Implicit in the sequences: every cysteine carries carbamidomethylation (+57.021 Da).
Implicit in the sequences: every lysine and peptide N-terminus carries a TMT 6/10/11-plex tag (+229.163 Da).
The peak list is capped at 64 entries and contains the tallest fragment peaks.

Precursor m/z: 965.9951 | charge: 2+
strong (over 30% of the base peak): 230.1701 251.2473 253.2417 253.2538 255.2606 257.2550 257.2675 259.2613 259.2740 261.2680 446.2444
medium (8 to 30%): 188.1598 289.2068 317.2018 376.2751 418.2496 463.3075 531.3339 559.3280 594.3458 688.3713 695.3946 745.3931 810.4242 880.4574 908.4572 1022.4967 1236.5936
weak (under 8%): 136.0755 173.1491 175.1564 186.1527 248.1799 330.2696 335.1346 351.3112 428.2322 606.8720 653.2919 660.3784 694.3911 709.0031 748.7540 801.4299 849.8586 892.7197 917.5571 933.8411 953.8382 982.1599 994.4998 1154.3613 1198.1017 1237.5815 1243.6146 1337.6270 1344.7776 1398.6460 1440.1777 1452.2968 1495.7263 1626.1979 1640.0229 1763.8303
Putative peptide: SELEGYNVDTMSK, 99%
Modified residues: only the fixed ones | Elemental formula: C77[13C]8H137N17[15N]2O29S | Calculated monoisotopic mass: 1929.9759 Da | Protein: LHFPL tetraspan subfamily member 3 protein (MGAL_10B022061, A0A8B6F9S5)
Identified fragments:
imm. Y 136.08
tag ion 230.17
a(1) 289.21
b(1) 317.20
int GYN 335.13
y(1) 376.28
a(2) 418.25
b(2)-H2O 428.23
b(2) 446.24
y(2) 463.31
a(3) 531.33
b(3) 559.33
y(3) 594.35
a(4) 660.38
b(4) 688.37
y(4) 695.39
b(5) 745.39
y(5) 810.42
a(6) 880.46
b(6) 908.46
a(7) 994.50
b(7) 1022.50
b(9) 1236.59
y(9) 1243.61

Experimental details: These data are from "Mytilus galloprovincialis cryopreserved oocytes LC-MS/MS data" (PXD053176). Biological source: Mytilus galloprovincialis. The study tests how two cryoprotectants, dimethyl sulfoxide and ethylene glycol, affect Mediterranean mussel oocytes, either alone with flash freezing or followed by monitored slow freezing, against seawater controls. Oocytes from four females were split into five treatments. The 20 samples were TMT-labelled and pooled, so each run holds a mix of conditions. Sample details: material: oocytes; multiplexed conditions: seawater control, DMSO 1.5 M, ethylene glycol 1.5 M, each cryoprotectant with flash freezing or monitored slow freezing; fraction: 3. Proteolysis was carried out with trypsin. Spectra from LTQ Orbitrap Elite.